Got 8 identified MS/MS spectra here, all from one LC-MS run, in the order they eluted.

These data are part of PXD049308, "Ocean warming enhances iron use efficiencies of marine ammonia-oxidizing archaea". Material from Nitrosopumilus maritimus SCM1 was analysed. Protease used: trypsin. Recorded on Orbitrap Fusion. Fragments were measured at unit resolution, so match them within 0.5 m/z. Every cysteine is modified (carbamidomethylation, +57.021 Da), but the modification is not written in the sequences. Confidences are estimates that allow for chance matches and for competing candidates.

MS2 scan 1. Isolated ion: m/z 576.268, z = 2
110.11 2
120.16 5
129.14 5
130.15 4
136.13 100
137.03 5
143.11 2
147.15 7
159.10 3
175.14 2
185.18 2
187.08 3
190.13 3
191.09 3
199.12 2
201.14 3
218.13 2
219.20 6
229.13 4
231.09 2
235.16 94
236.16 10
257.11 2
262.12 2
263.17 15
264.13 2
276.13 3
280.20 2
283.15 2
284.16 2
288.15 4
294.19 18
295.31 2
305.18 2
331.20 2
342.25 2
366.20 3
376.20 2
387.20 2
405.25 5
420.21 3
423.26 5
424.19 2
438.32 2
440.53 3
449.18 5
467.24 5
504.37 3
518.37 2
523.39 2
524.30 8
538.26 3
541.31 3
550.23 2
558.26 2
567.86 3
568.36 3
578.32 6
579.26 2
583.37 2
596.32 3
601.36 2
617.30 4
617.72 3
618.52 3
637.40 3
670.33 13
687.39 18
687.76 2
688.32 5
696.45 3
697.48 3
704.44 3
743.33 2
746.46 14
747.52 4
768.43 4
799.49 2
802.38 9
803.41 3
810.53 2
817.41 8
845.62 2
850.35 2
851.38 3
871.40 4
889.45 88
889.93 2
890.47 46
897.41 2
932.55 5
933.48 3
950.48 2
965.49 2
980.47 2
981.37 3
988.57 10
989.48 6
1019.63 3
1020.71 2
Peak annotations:
| m/z | ion |
|---|---|
| 147.15 | y1 +K |
| 294.19 | y2 +F |
| 423.26 | y3 +E |
| 524.30 | y4 +T |
| 687.39 | y5 +Y |
| 802.38 | y6 +D |
| 889.45 | y7 +S |
| 988.57 | y8 +V |
| 263.17 | b2 +YV |
| 129.14 | y1-H2O |
| 405.25 | y3-H2O |
| 670.33 | y5-NH3 |
| 871.40 | y7-H2O |
| 235.16 | a2 |
| 120.16 | imm F |
| 803.41 | y6 isotope |
| 989.48 | y8 isotope |
Suggested sequence: YVSDYTEFK - confident, 99%
Formula: C54H74N10O18; Bond coverage: 8 of 8

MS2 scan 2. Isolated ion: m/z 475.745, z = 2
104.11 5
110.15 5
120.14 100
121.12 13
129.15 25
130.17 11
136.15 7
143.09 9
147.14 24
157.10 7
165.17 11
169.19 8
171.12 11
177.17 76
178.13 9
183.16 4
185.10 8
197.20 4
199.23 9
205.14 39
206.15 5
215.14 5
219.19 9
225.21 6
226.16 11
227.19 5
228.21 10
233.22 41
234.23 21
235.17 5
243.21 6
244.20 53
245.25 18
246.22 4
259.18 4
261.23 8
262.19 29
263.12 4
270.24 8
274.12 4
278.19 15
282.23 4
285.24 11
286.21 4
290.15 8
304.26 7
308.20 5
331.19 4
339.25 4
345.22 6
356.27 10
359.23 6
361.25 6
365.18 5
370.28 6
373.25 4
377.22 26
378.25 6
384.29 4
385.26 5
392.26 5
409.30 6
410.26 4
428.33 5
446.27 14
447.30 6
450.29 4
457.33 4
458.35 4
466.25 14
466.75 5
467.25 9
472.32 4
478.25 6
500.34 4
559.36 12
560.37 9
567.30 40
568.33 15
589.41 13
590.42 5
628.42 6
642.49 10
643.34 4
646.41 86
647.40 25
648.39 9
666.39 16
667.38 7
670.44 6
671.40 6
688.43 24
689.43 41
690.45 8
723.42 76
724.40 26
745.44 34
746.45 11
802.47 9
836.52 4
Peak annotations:
| m/z | ion |
|---|---|
| 147.14 | y1 +K |
| 278.19 | y2 +M |
| 409.30 | y3 +M |
| 466.25 | y4 +G |
| 567.30 | y5 +T |
| 666.39 | y6 +V |
| 723.42 | y7 +G |
| 836.52 | y8 +L |
| 228.21 | b3 +GGL |
| 285.24 | b4 +G |
| 384.29 | b5 +V |
| 129.15 | y1-H2O |
| 356.27 | a5 |
| 457.33 | a6 |
| 104.11 | imm M |
| 568.33 | y5 isotope |
| 667.38 | y6 isotope |
| 724.40 | y7 isotope |
Suggested sequence: GGLGVTGMMK - confident, 99%
Formula: C39H71N11O12S2; Bond coverage: 8 of 9

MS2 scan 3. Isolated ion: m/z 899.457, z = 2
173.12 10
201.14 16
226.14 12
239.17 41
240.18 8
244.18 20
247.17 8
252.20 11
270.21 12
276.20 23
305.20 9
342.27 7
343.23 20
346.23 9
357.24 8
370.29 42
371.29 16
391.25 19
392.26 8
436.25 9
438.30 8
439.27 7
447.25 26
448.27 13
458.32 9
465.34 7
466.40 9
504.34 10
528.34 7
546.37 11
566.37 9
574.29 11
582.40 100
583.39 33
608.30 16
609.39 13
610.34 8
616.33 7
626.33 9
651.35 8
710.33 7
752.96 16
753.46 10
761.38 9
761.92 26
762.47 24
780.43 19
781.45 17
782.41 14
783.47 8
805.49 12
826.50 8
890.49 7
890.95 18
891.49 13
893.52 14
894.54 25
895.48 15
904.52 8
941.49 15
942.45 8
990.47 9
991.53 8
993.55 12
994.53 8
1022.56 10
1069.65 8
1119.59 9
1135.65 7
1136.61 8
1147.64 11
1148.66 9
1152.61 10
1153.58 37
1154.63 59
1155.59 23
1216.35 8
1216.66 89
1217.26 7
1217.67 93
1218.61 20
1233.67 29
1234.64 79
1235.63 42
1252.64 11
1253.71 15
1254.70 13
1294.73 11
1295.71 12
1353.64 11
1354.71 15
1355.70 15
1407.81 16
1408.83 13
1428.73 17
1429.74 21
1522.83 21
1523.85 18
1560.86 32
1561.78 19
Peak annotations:
| m/z | ion |
|---|---|
| 276.20 | y2 +KE |
| 391.25 | y3 +D |
| 504.34 | y4 +I |
| 651.35 | y5 +F |
| 780.43 | y6 +E |
| 894.54 | y7 +N |
| 1022.56 | y9 +GA |
| 1119.59 | y10 +P |
| 1216.66 | y11 +P |
| 1428.73 | y13 +PD |
| 370.29 | b4 |
| 582.40 | b6 +PD |
| 904.52 | b10 |
| 1147.64 | b12 +NE |
| 1294.73 | b13 +F |
| 1407.81 | b14 +I |
| 1522.83 | b15 +D |
| 762.47 | y6-H2O |
| 342.27 | a4 |
| 805.49 | a9 |
| 890.49 | p-H2O²⁺ |
| 583.39 | b6 isotope |
| 895.48 | y7 isotope |
| 1148.66 | b12 isotope |
| 1408.83 | b14 isotope |
| 1523.85 | b15 isotope |
Suggested sequence: KGLAPDPPGANEFIDKE - fairly confident, 95%
Formula: C80H124N20O27; Bond coverage: 10 of 16

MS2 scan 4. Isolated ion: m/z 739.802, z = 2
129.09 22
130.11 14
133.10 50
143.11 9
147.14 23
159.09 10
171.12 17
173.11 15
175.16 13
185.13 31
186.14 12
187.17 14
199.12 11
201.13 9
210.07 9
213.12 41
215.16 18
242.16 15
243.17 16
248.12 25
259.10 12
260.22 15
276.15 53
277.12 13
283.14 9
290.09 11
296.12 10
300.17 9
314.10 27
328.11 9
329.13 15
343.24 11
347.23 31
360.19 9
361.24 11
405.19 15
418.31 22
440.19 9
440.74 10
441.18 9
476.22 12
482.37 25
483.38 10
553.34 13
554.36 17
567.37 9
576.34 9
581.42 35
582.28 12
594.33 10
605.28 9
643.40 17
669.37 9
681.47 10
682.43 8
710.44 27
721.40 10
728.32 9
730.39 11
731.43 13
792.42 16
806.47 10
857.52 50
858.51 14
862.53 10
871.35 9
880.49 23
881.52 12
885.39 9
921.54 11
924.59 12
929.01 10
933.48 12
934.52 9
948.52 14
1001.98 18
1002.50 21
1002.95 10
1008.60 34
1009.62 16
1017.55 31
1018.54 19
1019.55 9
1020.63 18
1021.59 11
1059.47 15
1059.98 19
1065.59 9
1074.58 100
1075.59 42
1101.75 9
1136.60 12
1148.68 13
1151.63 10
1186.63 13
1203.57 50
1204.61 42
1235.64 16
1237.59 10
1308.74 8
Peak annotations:
| m/z | ion |
|---|---|
| 147.14 | y1 +K |
| 260.22 | y2 +L |
| 347.23 | y3 +S |
| 418.31 | y4 +A |
| 581.42 | y5 +Y |
| 710.44 | y6 +E |
| 857.52 | y7 +F |
| 1017.55 | y8 +C |
| 1074.58 | y9 +G |
| 1203.57 | y10 +E |
| 276.15 | b2 +DC |
| 405.19 | b3 +E |
| 248.12 | a2 |
| 582.28 | y5 isotope |
| 858.51 | y7 isotope |
| 1018.54 | y8 isotope |
| 1075.59 | y9 isotope |
| 1204.61 | y10 isotope |
Suggested sequence: DCEGCFEYASLK - confident, 99%
Formula: C62H91N15O23S2; Bond coverage: 10 of 11

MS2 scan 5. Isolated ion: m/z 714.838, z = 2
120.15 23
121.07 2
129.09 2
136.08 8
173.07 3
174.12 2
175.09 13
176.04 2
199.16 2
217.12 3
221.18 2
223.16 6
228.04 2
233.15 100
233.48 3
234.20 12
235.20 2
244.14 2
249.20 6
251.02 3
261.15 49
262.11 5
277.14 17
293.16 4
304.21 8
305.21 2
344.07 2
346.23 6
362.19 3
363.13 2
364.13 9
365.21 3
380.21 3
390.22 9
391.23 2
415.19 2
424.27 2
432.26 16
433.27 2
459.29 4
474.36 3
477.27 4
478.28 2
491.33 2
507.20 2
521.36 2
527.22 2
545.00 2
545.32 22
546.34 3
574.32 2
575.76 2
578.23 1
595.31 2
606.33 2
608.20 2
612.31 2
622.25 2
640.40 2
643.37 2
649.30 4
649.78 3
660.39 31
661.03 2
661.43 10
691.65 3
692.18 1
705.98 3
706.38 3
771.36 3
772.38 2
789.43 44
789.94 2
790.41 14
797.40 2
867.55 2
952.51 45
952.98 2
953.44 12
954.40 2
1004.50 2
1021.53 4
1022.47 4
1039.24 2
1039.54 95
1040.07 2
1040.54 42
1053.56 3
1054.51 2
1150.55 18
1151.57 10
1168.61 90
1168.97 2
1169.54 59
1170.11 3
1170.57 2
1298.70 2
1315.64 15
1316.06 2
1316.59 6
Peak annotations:
| m/z | ion |
|---|---|
| 175.09 | y1 +R |
| 304.21 | y2 +E |
| 432.26 | y3 +Q |
| 545.32 | y4 +L |
| 660.39 | y5 +D |
| 789.43 | y6 +E |
| 952.51 | y7 +Y |
| 1039.54 | y8 +S |
| 1168.61 | y9 +E |
| 1315.64 | y10 +F |
| 261.15 | b2 +LF |
| 390.22 | b3 +E |
| 477.27 | b4 +S |
| 640.40 | b5 +Y |
| 771.36 | y6-H2O |
| 1021.53 | y8-H2O |
| 1022.47 | y8-NH3 |
| 1150.55 | y9-H2O |
| 459.29 | b4-H2O |
| 622.25 | b5-H2O |
| 233.15 | a2 |
| 362.19 | a3 |
| 705.98 | p-H2O²⁺ |
| 120.15 | imm F |
| 136.08 | imm Y |
| 391.23 | b3 isotope |
| 433.27 | y3 isotope |
| 546.34 | y4 isotope |
Suggested sequence: LFESYEDLQER - confident, 99%
Formula: C63H93N15O23; Bond coverage: 10 of 10

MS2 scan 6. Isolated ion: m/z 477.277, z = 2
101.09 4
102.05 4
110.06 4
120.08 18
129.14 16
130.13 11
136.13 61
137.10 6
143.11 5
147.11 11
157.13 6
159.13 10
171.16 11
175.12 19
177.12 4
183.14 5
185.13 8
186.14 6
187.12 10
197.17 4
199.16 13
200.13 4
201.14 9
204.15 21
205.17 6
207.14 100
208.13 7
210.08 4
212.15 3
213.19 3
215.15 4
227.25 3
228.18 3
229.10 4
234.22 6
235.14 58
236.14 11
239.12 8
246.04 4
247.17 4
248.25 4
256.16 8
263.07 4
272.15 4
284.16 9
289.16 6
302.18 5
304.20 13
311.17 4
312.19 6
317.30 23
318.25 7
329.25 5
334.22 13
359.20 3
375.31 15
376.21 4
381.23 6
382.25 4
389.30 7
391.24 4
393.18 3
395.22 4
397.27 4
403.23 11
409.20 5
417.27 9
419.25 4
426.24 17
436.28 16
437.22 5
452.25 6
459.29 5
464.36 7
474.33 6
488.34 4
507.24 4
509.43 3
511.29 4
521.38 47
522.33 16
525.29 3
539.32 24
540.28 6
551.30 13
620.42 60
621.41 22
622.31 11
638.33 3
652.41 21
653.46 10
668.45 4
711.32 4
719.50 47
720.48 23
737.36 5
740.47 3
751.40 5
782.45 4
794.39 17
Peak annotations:
| m/z | ion |
|---|---|
| 147.11 | y1 +K |
| 204.15 | y2 +G |
| 317.30 | y3 +I |
| 464.36 | y4 +F |
| 521.38 | y5 +G |
| 620.42 | y6 +V |
| 719.50 | y7 +V |
| 235.14 | b2 +AY |
| 334.22 | b3 +V |
| 129.14 | y1-H2O |
| 187.12 | y2-NH3 |
| 207.14 | a2 |
| 120.08 | imm F |
| 136.13 | imm Y |
| 522.33 | y5 isotope |
| 621.41 | y6 isotope |
| 720.48 | y7 isotope |
Suggested sequence: AYVVGFIGK - confident, 99%
Formula: C47H72N10O11; Bond coverage: 7 of 8

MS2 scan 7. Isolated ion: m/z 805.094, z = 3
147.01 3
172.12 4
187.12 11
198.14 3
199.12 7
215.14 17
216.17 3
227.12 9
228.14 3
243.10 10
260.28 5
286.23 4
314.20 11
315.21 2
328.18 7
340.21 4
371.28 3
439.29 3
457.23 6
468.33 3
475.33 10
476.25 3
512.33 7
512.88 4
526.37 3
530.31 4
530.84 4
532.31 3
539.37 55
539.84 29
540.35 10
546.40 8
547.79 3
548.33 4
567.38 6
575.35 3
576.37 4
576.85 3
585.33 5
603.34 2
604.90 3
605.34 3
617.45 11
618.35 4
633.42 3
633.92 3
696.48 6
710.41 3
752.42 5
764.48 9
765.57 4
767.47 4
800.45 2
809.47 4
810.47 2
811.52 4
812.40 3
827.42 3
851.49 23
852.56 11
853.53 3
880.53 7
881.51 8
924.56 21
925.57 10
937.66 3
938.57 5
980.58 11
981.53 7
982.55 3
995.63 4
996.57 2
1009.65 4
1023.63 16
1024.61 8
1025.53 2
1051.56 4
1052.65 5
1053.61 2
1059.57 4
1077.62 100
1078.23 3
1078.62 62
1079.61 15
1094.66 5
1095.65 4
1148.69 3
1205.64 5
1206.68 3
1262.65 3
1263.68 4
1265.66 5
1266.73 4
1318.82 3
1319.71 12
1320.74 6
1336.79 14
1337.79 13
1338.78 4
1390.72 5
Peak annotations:
| m/z | ion |
|---|---|
| 260.28 | y2 +LK |
| 475.33 | y4 +SQ |
| 546.40 | y5 +A |
| 617.45 | y6 +A |
| 764.48 | y7 +F |
| 851.49 | y8 +S |
| 980.58 | y9 +E |
| 1077.62 | y10 +P |
| 539.37 | y10²⁺ |
| 1148.69 | y11 +A |
| 1205.64 | y12 +G |
| 603.34 | y12²⁺ |
| 1262.65 | y13 +G |
| 1319.71 | y14 +G |
| 1390.72 | y15 +A |
| 215.14 | b2 +DV |
| 328.18 | b3 +I |
| 457.23 | b4 +E |
| 585.33 | b5 +K |
| 811.52 | b7 +PE |
| 924.56 | b8 +I |
| 1023.63 | b9 +V |
| 1094.66 | b10 +A |
| 604.90 | b12²⁺ +GG |
| 1265.66 | b13 +G |
| 633.42 | b13²⁺ |
| 1336.79 | b14 +A |
| 371.28 | y3-NH3 |
| 1059.57 | y10-H2O |
| 439.29 | b4-H2O |
| 567.38 | b5-H2O |
| 187.12 | a2 |
| 476.25 | y4 isotope |
| 618.35 | y6 isotope |
| 765.57 | y7 isotope |
| 852.56 | y8 isotope |
| 925.57 | b8 isotope |
| 981.53 | y9 isotope |
| 1024.61 | b9 isotope |
| 1095.65 | b10 isotope |
| 1206.68 | y12 isotope |
| 1266.73 | b13 isotope |
| 1320.74 | y14 isotope |
| 1337.79 | b14 isotope |
Suggested sequence: DVIEKPEIVAGGGAPESFAASQLK - confident, 99%
Formula: C107H173N27O36; Bond coverage: 19 of 23

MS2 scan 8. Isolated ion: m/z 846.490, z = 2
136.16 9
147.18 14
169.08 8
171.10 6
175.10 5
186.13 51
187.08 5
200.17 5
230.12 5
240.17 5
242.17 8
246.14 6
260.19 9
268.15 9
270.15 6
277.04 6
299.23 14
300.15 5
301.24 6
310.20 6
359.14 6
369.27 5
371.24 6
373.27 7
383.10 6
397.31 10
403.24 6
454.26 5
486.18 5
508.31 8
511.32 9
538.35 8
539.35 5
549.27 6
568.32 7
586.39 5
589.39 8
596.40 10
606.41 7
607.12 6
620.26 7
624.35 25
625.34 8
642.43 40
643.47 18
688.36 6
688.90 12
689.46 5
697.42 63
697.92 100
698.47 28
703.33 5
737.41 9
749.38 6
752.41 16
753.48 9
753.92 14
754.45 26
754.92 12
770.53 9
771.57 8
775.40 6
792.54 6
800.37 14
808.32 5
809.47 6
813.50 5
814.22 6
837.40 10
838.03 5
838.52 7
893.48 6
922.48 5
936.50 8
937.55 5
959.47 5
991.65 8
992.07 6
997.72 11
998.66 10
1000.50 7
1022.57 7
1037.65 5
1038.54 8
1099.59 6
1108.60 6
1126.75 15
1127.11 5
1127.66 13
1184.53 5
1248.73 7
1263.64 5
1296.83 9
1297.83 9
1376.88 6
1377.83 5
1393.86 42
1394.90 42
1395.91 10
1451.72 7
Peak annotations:
| m/z | ion |
|---|---|
| 147.18 | y1 +K |
| 260.19 | y2 +I |
| 373.27 | y3 +L |
| 642.43 | y6 +PGD |
| 770.53 | y7 +K |
| 997.72 | y9 +NL |
| 1126.75 | y10 +E |
| 1296.83 | y12 +GI |
| 1393.86 | y13 +P |
| 697.42 | y13²⁺ |
| 753.92 | y14²⁺ +L |
| 186.13 | b2 +AN |
| 299.23 | b3 +L |
| 809.47 | b8 |
| 922.48 | b9 +L |
| 242.17 | y2-H2O |
| 624.35 | y6-H2O |
| 1108.60 | y10-H2O |
| 1376.88 | y13-NH3 |
| 169.08 | b2-NH3 |
| 549.27 | b6-NH3 |
| 792.54 | b8-NH3 |
| 538.35 | a6 |
| 837.40 | p-H2O²⁺ |
| 625.34 | y6-H2O isotope |
| 643.47 | y6 isotope |
| 1297.83 | y12 isotope |
| 1377.83 | y13-NH3 isotope |
| 1394.90 | y13 isotope |
Suggested sequence: ANLPGIENLKPGDLIK - confident, 99%
Formula: C76H130N20O23; Bond coverage: 11 of 15